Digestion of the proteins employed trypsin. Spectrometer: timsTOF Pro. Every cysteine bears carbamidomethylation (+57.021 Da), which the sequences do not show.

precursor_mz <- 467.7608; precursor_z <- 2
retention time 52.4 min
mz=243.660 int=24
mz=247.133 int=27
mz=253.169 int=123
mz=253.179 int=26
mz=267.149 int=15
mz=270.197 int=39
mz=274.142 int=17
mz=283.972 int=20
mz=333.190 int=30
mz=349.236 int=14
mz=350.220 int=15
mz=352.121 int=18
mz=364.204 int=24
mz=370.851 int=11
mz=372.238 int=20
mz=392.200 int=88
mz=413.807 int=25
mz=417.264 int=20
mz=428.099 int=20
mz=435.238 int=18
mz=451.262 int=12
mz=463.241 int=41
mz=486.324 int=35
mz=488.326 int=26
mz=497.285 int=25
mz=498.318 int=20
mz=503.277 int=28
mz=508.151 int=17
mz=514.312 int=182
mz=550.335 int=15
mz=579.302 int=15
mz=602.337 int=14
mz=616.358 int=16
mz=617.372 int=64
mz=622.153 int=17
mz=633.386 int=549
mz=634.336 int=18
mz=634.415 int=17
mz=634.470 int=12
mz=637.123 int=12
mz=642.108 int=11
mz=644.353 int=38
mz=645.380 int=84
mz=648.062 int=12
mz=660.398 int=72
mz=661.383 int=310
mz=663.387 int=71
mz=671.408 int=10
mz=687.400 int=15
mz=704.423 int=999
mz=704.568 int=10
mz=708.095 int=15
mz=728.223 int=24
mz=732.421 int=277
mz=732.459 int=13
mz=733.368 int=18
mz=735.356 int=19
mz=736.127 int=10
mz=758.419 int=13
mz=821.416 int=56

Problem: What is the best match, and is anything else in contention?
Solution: IRPFFAPS [0.95]

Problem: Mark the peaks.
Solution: 274.142 -> y3+ | 821.416 -> y7+ | 270.197 -> b2+ | 514.312 -> b4+ | 661.383 -> b5+ | 732.421 -> b6+ | 253.169 -> b2-NH3+ | 349.236 -> b3-H2O+ | 350.220 -> b3-NH3+ | 497.285 -> b4-NH3+ | 644.353 -> b5-NH3+ | 633.386 -> a5+ | 704.423 -> a6+ | 392.200 -> int PFF

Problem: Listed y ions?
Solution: y3 and y7.

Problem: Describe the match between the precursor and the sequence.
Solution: The m/z should be 467.7609 in theory, so the error is -0.2 ppm.

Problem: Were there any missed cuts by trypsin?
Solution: No missed cleavages.

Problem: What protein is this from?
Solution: Fibrinogen beta chain (fgb, A0A8C9XMH8, Sander lucioperca), residues 485 to 492.